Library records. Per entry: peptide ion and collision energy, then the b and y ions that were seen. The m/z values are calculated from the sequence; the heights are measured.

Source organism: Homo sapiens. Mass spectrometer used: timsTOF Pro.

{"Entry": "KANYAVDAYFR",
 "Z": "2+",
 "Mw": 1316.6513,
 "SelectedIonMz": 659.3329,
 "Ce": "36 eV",
 "mz_values": [477.246,556.288,647.351,671.315,762.378,770.383,841.420,1004.484,1118.526,1189.564],
 "intensity_values": [69,75,84,81,78,52,100,69,39,52],
 "ion": ["b4","y4","b6","y5","b7","y6","y7","y8","y9","y10"]}

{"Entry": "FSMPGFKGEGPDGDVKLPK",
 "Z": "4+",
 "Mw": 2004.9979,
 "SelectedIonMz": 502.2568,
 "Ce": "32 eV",
 "mz_values": [244.166,357.250,484.774,485.345,584.413,606.317,670.364,699.440,756.461,871.488,968.541,1025.563,1211.627],
 "intensity_values": [59,37,100,30,77,76,48,58,32,30,76,28,59],
 "ion": ["y2","y3","y9(2+)","y4","y5","y12(2+)","y13(2+)","y6","y7","y8","y9","y10","y12"]}

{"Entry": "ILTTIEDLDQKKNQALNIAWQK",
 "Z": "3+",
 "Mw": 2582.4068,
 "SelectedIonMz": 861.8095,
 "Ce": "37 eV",
 "mz_values": [328.223,429.271,532.288,785.447,786.424,943.536,1021.537,1128.603,1179.127],
 "intensity_values": [57,52,54,70,100,83,64,73,40],
 "ion": ["b3","b4","y4","y13(2+)","b7","y8","y17(2+)","y19(2+)","y20(2+)"]}

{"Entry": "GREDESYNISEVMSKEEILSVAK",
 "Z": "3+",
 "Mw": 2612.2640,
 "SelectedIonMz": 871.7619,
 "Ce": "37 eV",
 "mz_values": [404.250,476.194,576.252,587.242,674.274,775.411,837.337,992.434,1149.034,1280.539],
 "intensity_values": [89,100,85,60,36,59,54,47,61,44],
 "ion": ["y4","b8(2+)","b10(2+)","b5","b6","y14(2+)","b7","b17(2+)","b20(2+)","b11"]}

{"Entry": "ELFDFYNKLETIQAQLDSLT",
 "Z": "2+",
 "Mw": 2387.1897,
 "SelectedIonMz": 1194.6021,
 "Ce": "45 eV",
 "mz_values": [505.229,548.293,652.298,676.351,747.388,875.447,929.404,988.531,1057.499,1089.579,1170.583,1218.621,1299.626],
 "intensity_values": [85,86,73,99,20,100,38,85,68,33,41,35,44],
 "ion": ["b4","y5","b5","y6","y7","y8","b7","y9","b8","y10","b9","y11","b10"]}

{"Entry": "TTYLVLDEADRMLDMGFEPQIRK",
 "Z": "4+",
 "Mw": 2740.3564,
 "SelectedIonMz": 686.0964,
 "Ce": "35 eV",
 "mz_values": [366.166,385.730,479.250,487.775,544.357,641.409,770.452,903.953,974.542,1025.988,1082.530,1105.582,1132.064,1188.606,1220.609],
 "intensity_values": [68,68,77,61,56,100,37,52,6,52,66,28,77,41,46],
 "ion": ["b3","y6(2+)","b4","y8(2+)","y4","y5","y6","y15(2+)","y8","y17(2+)","y18(2+)","y9","y19(2+)","y20(2+)","y10"]}

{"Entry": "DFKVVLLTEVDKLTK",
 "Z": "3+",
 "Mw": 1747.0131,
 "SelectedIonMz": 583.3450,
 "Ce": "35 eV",
 "mz_values": [248.160,263.103,489.340,490.266,589.334,604.366,679.419,702.419,703.435,743.466,815.503,832.477,933.525,1259.688],
 "intensity_values": [62,35,51,56,100,44,59,61,61,49,47,84,51,34],
 "ion": ["y2","b2","y4","b4","b5","y5","y12(2+)","b6","y6","y13(2+)","b7","y7","y8","b11"]}